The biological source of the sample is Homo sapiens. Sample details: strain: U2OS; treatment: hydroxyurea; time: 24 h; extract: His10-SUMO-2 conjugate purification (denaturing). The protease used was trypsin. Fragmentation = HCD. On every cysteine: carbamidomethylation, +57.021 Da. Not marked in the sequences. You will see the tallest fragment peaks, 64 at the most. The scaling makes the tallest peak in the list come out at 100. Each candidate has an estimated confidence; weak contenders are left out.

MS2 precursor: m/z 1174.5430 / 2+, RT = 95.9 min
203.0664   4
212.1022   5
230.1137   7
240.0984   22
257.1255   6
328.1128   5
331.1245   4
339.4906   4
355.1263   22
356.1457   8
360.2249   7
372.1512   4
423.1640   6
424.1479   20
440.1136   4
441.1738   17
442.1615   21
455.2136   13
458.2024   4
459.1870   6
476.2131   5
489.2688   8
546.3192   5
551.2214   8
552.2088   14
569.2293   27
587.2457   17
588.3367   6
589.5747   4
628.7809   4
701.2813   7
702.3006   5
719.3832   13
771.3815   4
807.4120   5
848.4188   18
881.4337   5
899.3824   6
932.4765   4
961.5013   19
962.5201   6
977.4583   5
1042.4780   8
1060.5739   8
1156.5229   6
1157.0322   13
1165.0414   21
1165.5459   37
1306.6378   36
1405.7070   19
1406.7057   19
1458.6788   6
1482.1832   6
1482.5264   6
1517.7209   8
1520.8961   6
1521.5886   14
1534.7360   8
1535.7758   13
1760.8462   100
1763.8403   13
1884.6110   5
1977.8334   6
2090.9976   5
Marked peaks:
360.2249: y3 +NVK
489.2688: y4 +E
588.3367: y5 +V
719.3832: y6 +M
848.4188: y7 +E
961.5013: y8 +L
1060.5739: y9 +V
1306.6378: y11 +MD
1405.7070: y12 +V
1534.7360: y13 +E
1760.8462: y15 +PE
2090.9976: y18 +DSQ
257.1255: b2 +QQ
372.1512: b3 +D
459.1870: b4 +S
587.2457: b5 +Q
1517.7209: y13-NH3
240.0984: b2-NH3
355.1263: b3-NH3
441.1738: b4-H2O
442.1615: b4-NH3
569.2293: b5-H2O
1165.0414: precursor-H2O++
1165.5459: precursor-NH3++
203.0664: int(DS)
331.1245: int(QDS)
356.1457: int(PEE)
455.2136: int(PEEV)
701.2813: int(PEEVMD)
1406.7057: y12 iso1
Suggested sequence: QQDSQPEEVMDVLEMVENVK with an M+1 precursor (0.90)
Modifications: none; Molecular formula: C97H159N25O38S2; Matched intensity: 68%; Bonds covered: 14 of 19; Protein: Pinin (PNN, Q9H307); Protein's organism: Homo sapiens